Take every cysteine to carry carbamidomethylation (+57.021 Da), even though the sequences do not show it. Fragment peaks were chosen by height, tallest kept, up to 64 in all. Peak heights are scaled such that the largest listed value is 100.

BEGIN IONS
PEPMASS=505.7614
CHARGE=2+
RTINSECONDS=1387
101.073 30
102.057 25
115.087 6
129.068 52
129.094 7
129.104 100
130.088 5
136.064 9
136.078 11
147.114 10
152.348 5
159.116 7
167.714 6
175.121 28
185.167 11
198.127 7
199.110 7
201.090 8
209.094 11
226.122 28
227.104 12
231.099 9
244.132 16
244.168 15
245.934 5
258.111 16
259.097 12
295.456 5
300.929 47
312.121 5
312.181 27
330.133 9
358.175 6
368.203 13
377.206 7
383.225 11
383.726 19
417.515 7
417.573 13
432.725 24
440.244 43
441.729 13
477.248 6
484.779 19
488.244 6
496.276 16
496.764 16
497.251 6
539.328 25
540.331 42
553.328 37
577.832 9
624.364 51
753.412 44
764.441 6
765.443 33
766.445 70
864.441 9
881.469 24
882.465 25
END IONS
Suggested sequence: GAEEAIQHR (0.99)
PTMs: none; Chemical formula: C41H67N15O15; Calculated monoisotopic mass: 1009.4941 Da; Precursor error: +14.0 ppm; Explained intensity: 41%; Cleavages seen: 8 of 8
Fragment ions: 101.073 (a2), 102.057 (imm E), 129.068 (b2), 175.121 (y1), 258.111 (b3), 312.121 (int(AEE-H2O)), 312.181 (y2), 330.133 (int(AEE)), 368.203 (y6-H2O²⁺), 377.206 (y6²⁺), 432.725 (y7-H2O²⁺), 440.244 (y3), 441.729 (y7²⁺), 477.248 (y8²⁺), 497.251 (p-NH3²⁺), 553.328 (y4), 624.364 (y5), 753.412 (y6), 864.441 (y7-H2O), 882.465 (y7)

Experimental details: Recorded for this sample: material: bacterial cells; medium: meat simulation medium; time: exponential growth phase. Digested with trypsin. Instrument used: Q Exactive HF-X. Fragmentation used: HCD.